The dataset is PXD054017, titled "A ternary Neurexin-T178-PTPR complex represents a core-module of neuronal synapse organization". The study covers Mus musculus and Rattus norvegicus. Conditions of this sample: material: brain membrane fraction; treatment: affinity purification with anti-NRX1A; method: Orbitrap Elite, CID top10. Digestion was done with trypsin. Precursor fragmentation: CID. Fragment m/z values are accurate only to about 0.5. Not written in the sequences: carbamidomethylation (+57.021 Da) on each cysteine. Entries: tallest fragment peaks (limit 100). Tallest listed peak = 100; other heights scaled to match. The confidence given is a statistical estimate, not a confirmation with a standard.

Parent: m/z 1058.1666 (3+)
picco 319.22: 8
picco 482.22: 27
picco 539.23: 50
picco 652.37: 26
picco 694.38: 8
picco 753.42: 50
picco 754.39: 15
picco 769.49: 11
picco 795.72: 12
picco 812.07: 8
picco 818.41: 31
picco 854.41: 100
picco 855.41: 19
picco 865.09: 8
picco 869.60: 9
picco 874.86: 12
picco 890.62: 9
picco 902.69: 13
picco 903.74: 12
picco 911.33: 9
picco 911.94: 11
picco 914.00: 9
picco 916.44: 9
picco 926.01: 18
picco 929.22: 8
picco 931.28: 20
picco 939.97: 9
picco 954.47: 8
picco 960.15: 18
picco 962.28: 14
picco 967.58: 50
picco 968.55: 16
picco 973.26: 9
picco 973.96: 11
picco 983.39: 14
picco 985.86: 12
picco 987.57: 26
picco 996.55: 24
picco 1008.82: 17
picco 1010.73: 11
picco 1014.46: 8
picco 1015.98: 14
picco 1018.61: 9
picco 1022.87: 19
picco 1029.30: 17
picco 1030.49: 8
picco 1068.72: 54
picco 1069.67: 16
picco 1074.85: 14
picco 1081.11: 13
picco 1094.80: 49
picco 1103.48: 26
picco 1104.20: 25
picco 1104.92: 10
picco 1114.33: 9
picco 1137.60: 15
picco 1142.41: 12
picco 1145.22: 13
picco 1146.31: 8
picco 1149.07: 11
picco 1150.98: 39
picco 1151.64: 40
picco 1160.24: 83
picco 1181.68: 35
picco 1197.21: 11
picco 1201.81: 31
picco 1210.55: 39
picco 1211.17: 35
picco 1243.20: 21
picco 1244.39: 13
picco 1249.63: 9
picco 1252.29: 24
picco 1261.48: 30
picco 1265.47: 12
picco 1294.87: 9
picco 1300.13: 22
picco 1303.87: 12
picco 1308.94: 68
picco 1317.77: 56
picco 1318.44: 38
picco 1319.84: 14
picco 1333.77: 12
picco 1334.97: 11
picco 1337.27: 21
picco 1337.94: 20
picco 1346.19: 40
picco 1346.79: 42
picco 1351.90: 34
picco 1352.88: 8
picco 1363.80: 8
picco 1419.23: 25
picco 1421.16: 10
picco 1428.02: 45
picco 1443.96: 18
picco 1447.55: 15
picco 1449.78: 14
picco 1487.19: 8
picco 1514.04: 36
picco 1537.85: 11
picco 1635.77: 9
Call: GENDHFDTYADALWWGLITLTTIGYGDK - 0.99
Modified residues: none
Formula: C146H206N34O46
Calculated mass: 3171.4825 Da
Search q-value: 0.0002
Precursor neutral mass: 3171.478 Da
Stretches of unproven order: G1-T8, Y9-D11, A12-W14, G26-D27
Peak labels: y3 319.22, y4 482.22, y5 539.23, y6 652.37, y7 753.42, y7 isotope 754.39, y14++ 769.49, b14++ 818.41, y8 854.41, y8 isotope 855.41, b15++ 911.33, b8 916.44, b16++ 939.97, y17++ 954.47, y9 967.58, y9 isotope 968.55, b17-H2O++ 987.57, b17++ or y26+++ 996.55, y10 1068.72, y10 isotope 1069.67, b19++ 1103.48, b20++ 1160.24, y11 1181.68, b21-H2O++ 1201.81, b21++ 1210.55, b22-H2O++ 1252.29, b11 1265.47, y12 1294.87, b23++ 1317.77, y13-H2O 1333.77, b24-H2O++ 1337.27, b24++ 1346.19, y13 1351.90, y13 isotope 1352.88, b25++ 1428.02, b27++ 1514.04, y14 1537.85, b14 1635.77